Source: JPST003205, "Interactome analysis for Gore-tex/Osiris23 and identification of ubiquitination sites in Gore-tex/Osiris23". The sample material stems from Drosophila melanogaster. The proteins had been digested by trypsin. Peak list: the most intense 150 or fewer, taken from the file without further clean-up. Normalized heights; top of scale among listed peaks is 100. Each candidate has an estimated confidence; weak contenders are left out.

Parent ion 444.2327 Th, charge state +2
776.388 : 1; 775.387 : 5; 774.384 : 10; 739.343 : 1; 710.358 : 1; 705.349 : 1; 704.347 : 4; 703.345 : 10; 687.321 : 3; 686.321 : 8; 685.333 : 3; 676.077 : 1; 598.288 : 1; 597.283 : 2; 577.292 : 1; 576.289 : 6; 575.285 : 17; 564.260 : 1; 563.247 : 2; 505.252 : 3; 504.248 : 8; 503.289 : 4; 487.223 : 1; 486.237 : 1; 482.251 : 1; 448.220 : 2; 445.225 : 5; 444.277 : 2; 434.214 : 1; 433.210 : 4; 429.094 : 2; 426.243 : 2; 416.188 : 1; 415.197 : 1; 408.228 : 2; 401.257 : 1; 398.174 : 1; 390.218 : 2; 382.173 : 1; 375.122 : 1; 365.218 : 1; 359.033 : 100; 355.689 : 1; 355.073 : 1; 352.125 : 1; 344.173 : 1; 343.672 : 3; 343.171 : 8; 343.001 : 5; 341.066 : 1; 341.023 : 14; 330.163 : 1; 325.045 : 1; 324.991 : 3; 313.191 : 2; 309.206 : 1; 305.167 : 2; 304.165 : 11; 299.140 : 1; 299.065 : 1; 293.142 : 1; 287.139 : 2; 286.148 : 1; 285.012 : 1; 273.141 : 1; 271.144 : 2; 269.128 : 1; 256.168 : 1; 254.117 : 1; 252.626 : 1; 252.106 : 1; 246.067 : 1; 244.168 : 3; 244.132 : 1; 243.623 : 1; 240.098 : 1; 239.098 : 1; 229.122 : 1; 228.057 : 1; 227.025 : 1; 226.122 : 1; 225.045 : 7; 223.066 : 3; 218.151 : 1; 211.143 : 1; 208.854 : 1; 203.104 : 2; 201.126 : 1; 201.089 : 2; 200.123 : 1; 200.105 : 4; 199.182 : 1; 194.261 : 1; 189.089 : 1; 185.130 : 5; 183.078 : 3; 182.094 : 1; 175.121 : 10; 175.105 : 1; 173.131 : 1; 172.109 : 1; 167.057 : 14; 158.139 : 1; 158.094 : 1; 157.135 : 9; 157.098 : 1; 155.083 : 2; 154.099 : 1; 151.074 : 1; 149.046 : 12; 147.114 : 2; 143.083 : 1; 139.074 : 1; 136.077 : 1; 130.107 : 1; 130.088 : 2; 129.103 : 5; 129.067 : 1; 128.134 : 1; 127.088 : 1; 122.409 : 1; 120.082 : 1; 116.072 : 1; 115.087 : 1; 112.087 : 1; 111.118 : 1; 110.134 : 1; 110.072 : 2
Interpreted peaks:
m/z 575.285: y5
m/z 304.165: y2
m/z 703.345: y6
m/z 774.384: y7
m/z 175.121: y1
m/z 157.135: a2
m/z 343.171: y6-H2O++
m/z 504.248: y4
m/z 686.321: y6-NH3
m/z 576.289: y5 M+1
m/z 775.387: y7 M+1
m/z 185.130: b2
m/z 704.347: y6 M+1
m/z 433.210: y3
m/z 343.672: y6-H2O++ M+1
m/z 505.252: y4 M+1
m/z 687.321: y6-NH3 M+1
m/z 685.333: y6-H2O
m/z 287.139: y2-NH3
m/z 313.191: b3
m/z 305.167: y2 M+1
m/z 271.144: AQA internal
m/z 415.197: y3-H2O
m/z 158.094: y1-NH3
m/z 344.173: y6-H2O++ M+2
m/z 577.292: y5 M+2
m/z 776.388: y7 M+2
m/z 486.237: y4-H2O
m/z 487.223: y4-NH3
m/z 705.349: y6 M+2
m/z 434.214: y3 M+1
m/z 243.623: y4-H2O++
m/z 158.139: a2 M+1
m/z 252.626: y4++
m/z 112.087: imm(R-NH3)
Ranking:
1. LAQAAEER | 99%
Modifications: none
Chemical formula: C36H62N12O14
Precursor mass error: +0.0 ppm
Matched intensity: 36%
Cleavages seen: 7 of 7
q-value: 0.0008
Organism: Drosophila melanogaster
Neutral mass: 886.451 Da
Order not shown by the fragments: none